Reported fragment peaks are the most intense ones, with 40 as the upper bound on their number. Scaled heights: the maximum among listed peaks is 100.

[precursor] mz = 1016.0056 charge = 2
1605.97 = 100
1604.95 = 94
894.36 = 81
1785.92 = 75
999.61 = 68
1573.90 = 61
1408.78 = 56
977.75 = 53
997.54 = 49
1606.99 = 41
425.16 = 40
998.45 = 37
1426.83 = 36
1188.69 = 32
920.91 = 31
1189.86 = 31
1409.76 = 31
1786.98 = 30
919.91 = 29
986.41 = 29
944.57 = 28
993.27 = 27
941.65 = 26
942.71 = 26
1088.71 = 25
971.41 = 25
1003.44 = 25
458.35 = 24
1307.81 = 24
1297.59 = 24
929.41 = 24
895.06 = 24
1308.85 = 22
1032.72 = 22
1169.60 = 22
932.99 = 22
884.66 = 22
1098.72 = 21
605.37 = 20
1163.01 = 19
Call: LWREVAEDVAQEFPDVK
How sure: 0.99
Modified residues: none
Formula: C92H139N23O29
Theoretical neutral mass: 2030.0109 Da
Precursor mass error: -7.0 ppm
Share of listed intensity explained: 35%
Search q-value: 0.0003
Protein: 3-isopropylmalate dehydrogenase (leuB, P05645)
Position in protein: 201-217
Organism: Bacillus subtilis
Order not shown by the fragments: L1-E7, P14-D15, V16-K17
Annotation:
458.35  y4
605.37  y5
884.66  b7
999.61  b8
1032.72  y9
1098.72  b9
1169.60  b10
1297.59  b11
1408.78  b12-18
1409.76  b12-18 M+1
1426.83  b12
1573.90  b13
1785.92  b15
1786.98  b15 M+1

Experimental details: The material is from Bacillus subtilis subsp. subtilis str. 168. Experimental condition: strain: 168 trp+; material: cells (intracellular proteins); extract: Arg-C digest; method: LTQ Orbitrap Elite, CID. Fragmentation mode: CID. Expect fragment mass errors of up to 0.5 m/z.